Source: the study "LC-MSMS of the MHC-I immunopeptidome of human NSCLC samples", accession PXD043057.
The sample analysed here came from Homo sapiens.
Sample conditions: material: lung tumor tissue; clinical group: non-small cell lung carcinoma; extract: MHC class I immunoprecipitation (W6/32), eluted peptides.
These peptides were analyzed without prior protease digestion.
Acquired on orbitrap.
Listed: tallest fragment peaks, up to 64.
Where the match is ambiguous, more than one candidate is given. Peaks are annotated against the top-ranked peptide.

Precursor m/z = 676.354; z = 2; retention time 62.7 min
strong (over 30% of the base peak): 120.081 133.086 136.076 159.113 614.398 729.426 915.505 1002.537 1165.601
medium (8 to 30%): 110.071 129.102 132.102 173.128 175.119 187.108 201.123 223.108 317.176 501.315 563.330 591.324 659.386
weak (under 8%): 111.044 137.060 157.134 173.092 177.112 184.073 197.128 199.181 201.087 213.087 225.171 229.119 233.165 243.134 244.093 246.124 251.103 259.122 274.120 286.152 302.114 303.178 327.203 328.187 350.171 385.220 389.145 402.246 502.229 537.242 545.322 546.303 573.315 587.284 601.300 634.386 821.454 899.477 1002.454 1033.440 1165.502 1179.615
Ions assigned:
175.119 y1
303.178 y2
402.246 y3
501.315 y4
614.398 y5
729.426 y6
915.505 y7
1002.537 y8
1165.601 y9
187.108 b2
350.171 b3
286.152 y2-NH3
385.220 y3-NH3
159.113 a2
201.123 int DI-CO
223.108 int YS-CO
229.119 int DI
246.124 int SW-CO
251.103 int YS
274.120 int SW
302.114 int WD
327.203 int VVQ
328.187 int DIV
389.145 int SWD
502.229 int SWDI
136.076 Imm-Y
Candidates:
1. SVYSWDIVVQR: 99%
Molecular formula: C62H94N16O18
Theoretical neutral mass: 1350.6932 Da
Cleavages seen: 9 of 10
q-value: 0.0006
Protein match: Eukaryotic translation initiation factor 3 subunit D (EIF3D, O15371)
Location: 261-271
Taxon: Homo sapiens
Neutral mass: 1350.693 Da
Residues the ladder does not order: S1-V2